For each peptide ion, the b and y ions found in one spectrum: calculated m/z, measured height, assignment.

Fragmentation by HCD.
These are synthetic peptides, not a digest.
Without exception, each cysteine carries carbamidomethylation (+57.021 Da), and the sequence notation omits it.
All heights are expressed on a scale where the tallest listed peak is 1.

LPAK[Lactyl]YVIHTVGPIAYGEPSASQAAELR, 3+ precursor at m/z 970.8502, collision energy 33
m/z=175.119; int=0.062; ion=y1
m/z=211.144; int=0.075; ion=b2
m/z=282.181; int=0.060; ion=b3
m/z=288.203; int=0.092; ion=y2
m/z=417.246; int=0.024; ion=y3
m/z=482.297; int=0.057; ion=b4
m/z=488.283; int=0.049; ion=y4
m/z=497.790; int=0.053; ion=b8^2+
m/z=515.270; int=0.162; ion=y10^2+
m/z=548.313; int=0.088; ion=b9^2+
m/z=559.320; int=0.056; ion=y5
m/z=597.848; int=0.030; ion=b10^2+
m/z=626.358; int=0.164; ion=b11^2+
m/z=645.361; int=0.034; ion=b5
m/z=674.885; int=0.089; ion=b12^2+
m/z=687.378; int=0.048; ion=y6
m/z=731.427; int=0.095; ion=b13^2+
m/z=744.429; int=0.103; ion=b6
m/z=766.945; int=0.078; ion=b14^2+
m/z=774.410; int=0.102; ion=y7
m/z=830.420; int=0.028; ion=y16^2+
m/z=845.448; int=0.076; ion=y8
m/z=857.513; int=0.061; ion=b7
m/z=932.480; int=0.170; ion=y9
m/z=994.572; int=0.063; ion=b8
m/z=1029.532; int=1.000; ion=y10
m/z=1095.620; int=0.062; ion=b9
m/z=1158.575; int=0.066; ion=y11
m/z=1194.688; int=0.067; ion=b10
m/z=1215.596; int=0.371; ion=y12
m/z=1251.710; int=0.122; ion=b11
m/z=1378.660; int=0.221; ion=y13
m/z=1449.697; int=0.170; ion=y14
m/z=1461.846; int=0.028; ion=b13
m/z=1532.884; int=0.027; ion=b14
m/z=1659.834; int=0.037; ion=y16
m/z=1716.855; int=0.059; ion=y17

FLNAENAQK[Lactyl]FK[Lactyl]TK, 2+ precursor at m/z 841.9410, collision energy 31
m/z=147.113; int=0.441; ion=y1
m/z=248.160; int=0.631; ion=y2
m/z=261.160; int=1.000; ion=b2
m/z=375.203; int=0.692; ion=b3
m/z=446.240; int=0.242; ion=b4
m/z=448.277; int=0.804; ion=y3
m/z=497.782; int=0.059; ion=y7^2+
m/z=575.282; int=0.095; ion=b5
m/z=595.345; int=0.510; ion=y4
m/z=689.325; int=0.013; ion=b6
m/z=711.865; int=0.094; ion=y11^2+
m/z=760.362; int=0.241; ion=b7
m/z=795.461; int=0.648; ion=y5
m/z=888.421; int=0.041; ion=b8
m/z=923.520; int=0.462; ion=y6
m/z=994.557; int=0.628; ion=y7
m/z=1088.537; int=0.030; ion=b9
m/z=1108.600; int=0.673; ion=y8
m/z=1237.642; int=0.768; ion=y9
m/z=1308.679; int=0.450; ion=y10
m/z=1422.722; int=0.595; ion=y11
m/z=1535.806; int=0.030; ion=y12

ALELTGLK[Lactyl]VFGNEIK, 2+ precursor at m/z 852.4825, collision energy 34
m/z=147.113; int=0.342; ion=y1
m/z=185.128; int=1.000; ion=b2
m/z=260.197; int=0.177; ion=y2
m/z=314.171; int=0.718; ion=b3
m/z=389.239; int=0.066; ion=y3
m/z=427.255; int=0.101; ion=b4
m/z=503.282; int=0.134; ion=y4
m/z=503.782; int=0.029; ion=y8^2+
m/z=528.303; int=0.073; ion=b5
m/z=560.304; int=0.511; ion=y5
m/z=585.324; int=0.073; ion=b6
m/z=639.359; int=0.035; ion=y11^2+
m/z=698.408; int=0.024; ion=b7
m/z=707.372; int=0.867; ion=y6
m/z=806.441; int=0.633; ion=y7
m/z=898.524; int=0.045; ion=b8
m/z=1006.557; int=0.645; ion=y8
m/z=1119.641; int=0.206; ion=y9
m/z=1176.662; int=0.845; ion=y10
m/z=1277.710; int=0.675; ion=y11
m/z=1390.794; int=0.156; ion=y12
m/z=1519.837; int=0.104; ion=y13

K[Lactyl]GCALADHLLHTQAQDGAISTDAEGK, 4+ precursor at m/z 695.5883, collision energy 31
m/z=147.113; int=0.149; ion=y1
m/z=204.134; int=0.285; ion=y2
m/z=258.145; int=0.081; ion=b2
m/z=260.124; int=0.033; ion=y5^2+
m/z=301.652; int=0.010; ion=b5^2+
m/z=310.648; int=0.025; ion=y6^2+
m/z=333.177; int=0.150; ion=y3
m/z=354.164; int=0.035; ion=y7^2+
m/z=394.684; int=0.006; ion=b7^2+
m/z=404.214; int=0.182; ion=y4
m/z=410.706; int=0.090; ion=y8^2+
m/z=418.175; int=0.009; ion=b3
m/z=446.225; int=0.030; ion=y9^2+
m/z=474.735; int=0.013; ion=y10^2+
m/z=519.241; int=0.219; ion=y5
m/z=519.755; int=0.046; ion=b9^2+
m/z=530.268; int=0.015; ion=b14^3+
m/z=620.289; int=0.403; ion=y6
m/z=630.304; int=0.176; ion=b17^3+
m/z=695.826; int=0.575; ion=y14^2+
m/z=707.321; int=1.000; ion=y7
m/z=759.380; int=0.042; ion=b13^2+
m/z=764.380; int=0.102; ion=y22^3+
m/z=794.899; int=0.011; ion=b14^2+
m/z=814.879; int=0.023; ion=y16^2+
m/z=820.405; int=0.316; ion=y8
m/z=860.410; int=0.029; ion=y25^3+
m/z=891.442; int=0.071; ion=y9
m/z=925.420; int=0.046; ion=b8
m/z=927.963; int=0.024; ion=y18^2+
m/z=944.952; int=0.542; ion=b17^2+
m/z=948.463; int=0.099; ion=y10
m/z=1037.013; int=0.087; ion=b19^2+
m/z=1038.504; int=0.344; ion=b9
m/z=1063.490; int=0.146; ion=y11
m/z=1089.525; int=0.013; ion=y21^2+
m/z=1131.053; int=0.032; ion=b21^2+
m/z=1191.549; int=0.025; ion=y12
m/z=1262.586; int=0.054; ion=y13
m/z=1290.111; int=0.006; ion=y25^2+

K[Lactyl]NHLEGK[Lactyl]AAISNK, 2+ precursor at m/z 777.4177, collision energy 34
m/z=147.113; int=0.344; ion=y1
m/z=261.156; int=0.362; ion=y2
m/z=315.166; int=0.172; ion=b2
m/z=348.188; int=1.000; ion=y3
m/z=452.225; int=0.594; ion=b3
m/z=461.272; int=0.317; ion=y4
m/z=476.248; int=0.165; ion=b7^2+
m/z=511.767; int=0.343; ion=b8^2+
m/z=532.309; int=0.191; ion=y5
m/z=547.285; int=0.099; ion=b9^2+
m/z=565.309; int=0.307; ion=b4
m/z=603.346; int=0.210; ion=y6
m/z=620.338; int=0.531; ion=y11^2+
m/z=677.360; int=0.095; ion=y12^2+
m/z=694.352; int=0.347; ion=b5
m/z=751.373; int=0.185; ion=b6
m/z=803.462; int=0.046; ion=y7
m/z=860.484; int=0.240; ion=y8
m/z=951.489; int=0.330; ion=b7
m/z=989.526; int=0.461; ion=y9
m/z=1022.527; int=0.488; ion=b8
m/z=1093.564; int=0.837; ion=b9
m/z=1102.610; int=0.414; ion=y10
m/z=1206.648; int=0.255; ion=b10
m/z=1239.669; int=0.192; ion=y11

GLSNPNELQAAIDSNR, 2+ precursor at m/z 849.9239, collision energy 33
m/z=171.113; int=0.216; ion=b2
m/z=175.119; int=0.195; ion=y1
m/z=258.145; int=0.100; ion=b3
m/z=289.162; int=0.040; ion=y2
m/z=372.188; int=0.039; ion=b4
m/z=376.194; int=0.509; ion=y3
m/z=469.241; int=0.025; ion=b5
m/z=491.221; int=0.352; ion=y4
m/z=583.283; int=0.023; ion=b6
m/z=604.305; int=0.252; ion=y5
m/z=664.334; int=0.264; ion=y12^2+
m/z=675.342; int=0.445; ion=y6
m/z=712.326; int=0.044; ion=b7
m/z=746.379; int=0.737; ion=y7
m/z=825.410; int=0.015; ion=b8
m/z=874.438; int=0.739; ion=y8
m/z=953.469; int=0.015; ion=b9
m/z=987.522; int=0.692; ion=y9
m/z=1116.564; int=0.330; ion=y10
m/z=1230.607; int=0.276; ion=y11
m/z=1327.660; int=1.000; ion=y12
m/z=1441.703; int=0.049; ion=y13
m/z=1528.735; int=0.049; ion=y14

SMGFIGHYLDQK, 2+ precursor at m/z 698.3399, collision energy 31
m/z=147.113; int=0.543; ion=y1
m/z=219.080; int=0.709; ion=b2
m/z=275.171; int=0.641; ion=y2
m/z=276.101; int=0.818; ion=b3
m/z=390.198; int=0.217; ion=y3
m/z=402.206; int=0.163; ion=y6^2+
m/z=423.170; int=0.399; ion=b4
m/z=430.717; int=0.027; ion=y7^2+
m/z=487.259; int=0.147; ion=y8^2+
m/z=503.282; int=0.220; ion=y4
m/z=503.744; int=0.009; ion=b9^2+
m/z=536.254; int=0.033; ion=b5
m/z=560.793; int=0.065; ion=y9^2+
m/z=561.258; int=0.018; ion=b10^2+
m/z=589.304; int=0.362; ion=y10^2+
m/z=593.275; int=0.023; ion=b6
m/z=625.287; int=0.002; ion=b11^2+
m/z=654.824; int=0.090; ion=y11^2+
m/z=666.346; int=0.277; ion=y5
m/z=730.334; int=0.151; ion=b7
m/z=803.405; int=0.211; ion=y6
m/z=860.426; int=1.000; ion=y7
m/z=893.397; int=0.184; ion=b8
m/z=973.510; int=0.509; ion=y8
m/z=1006.482; int=0.067; ion=b9
m/z=1120.579; int=0.136; ion=y9
m/z=1121.508; int=0.358; ion=b10
m/z=1177.600; int=0.561; ion=y10
m/z=1308.641; int=0.006; ion=y11